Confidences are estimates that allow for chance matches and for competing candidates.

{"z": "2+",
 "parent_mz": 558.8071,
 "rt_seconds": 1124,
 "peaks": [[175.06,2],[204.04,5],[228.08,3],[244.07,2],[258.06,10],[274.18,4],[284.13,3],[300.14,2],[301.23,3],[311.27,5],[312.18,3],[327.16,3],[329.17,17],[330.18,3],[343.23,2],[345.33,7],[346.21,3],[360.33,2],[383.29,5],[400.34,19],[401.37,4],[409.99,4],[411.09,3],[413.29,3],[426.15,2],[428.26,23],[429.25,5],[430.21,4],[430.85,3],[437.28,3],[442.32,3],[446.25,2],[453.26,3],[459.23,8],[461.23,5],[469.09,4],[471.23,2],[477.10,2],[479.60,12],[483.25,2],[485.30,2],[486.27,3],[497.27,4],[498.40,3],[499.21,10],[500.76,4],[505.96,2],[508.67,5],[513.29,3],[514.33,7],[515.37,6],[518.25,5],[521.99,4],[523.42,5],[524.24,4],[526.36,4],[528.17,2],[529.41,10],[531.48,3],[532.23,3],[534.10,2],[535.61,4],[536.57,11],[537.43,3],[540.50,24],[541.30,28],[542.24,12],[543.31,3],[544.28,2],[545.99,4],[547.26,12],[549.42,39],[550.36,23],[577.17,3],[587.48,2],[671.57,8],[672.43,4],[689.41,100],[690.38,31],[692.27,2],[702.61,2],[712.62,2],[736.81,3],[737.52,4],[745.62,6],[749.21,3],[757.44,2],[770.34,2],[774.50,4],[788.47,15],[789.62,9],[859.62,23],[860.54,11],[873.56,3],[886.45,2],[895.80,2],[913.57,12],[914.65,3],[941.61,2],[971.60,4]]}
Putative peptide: TGVAVPMKEGK (near certain, 99%)
PTMs: none | Monoisotopic mass: 1115.6009 Da | Explained intensity: 46% | Cleavages seen: 5 of 10 | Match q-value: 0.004 | Observed mass: 1115.600 Da | Order not fixed by the main ion series: T1-V3, P6-M7, K8-E9, G10-K11
Labelled peaks: [(689.41, "y6"), (549.42, "precursor-18^2"), (690.38, "y6 M+1"), (428.26, "b5"), (859.62, "y8"), (400.34, "a5"), (329.17, "b4"), (788.47, "y7"), (913.57, "b9"), (860.54, "y8 M+1"), (258.06, "b3"), (789.62, "y7 M+1"), (461.23, "y4"), (311.27, "b4-18"), (429.25, "b5 M+1"), (301.23, "a4"), (914.65, "b9 M+1")]

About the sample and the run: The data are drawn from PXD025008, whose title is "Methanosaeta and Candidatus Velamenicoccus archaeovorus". Differential ultracentrifugation (10 000 S and 100 S), protein extraction, SDS-PAGE with 10 slices per lane, in-gel trypsin digestion, C18 ZipTip cleanup, Easy-nLC II nano-HPLC with LTQ Orbitrap Velos MS/MS. Recorded for this sample: run type: fraction series; organism: Methanosaeta and Candidatus Velamenicoccus archaeovorus (enrichment culture); material: cells; medium: methanogenic medium with limonene as carbon source; fraction: gel slice 01. Proteins were cut into peptides with trypsin. The peptide ions were fragmented by CID; the mass spectrometer was LTQ Orbitrap Velos. Fragment m/z values are accurate only to about 0.5.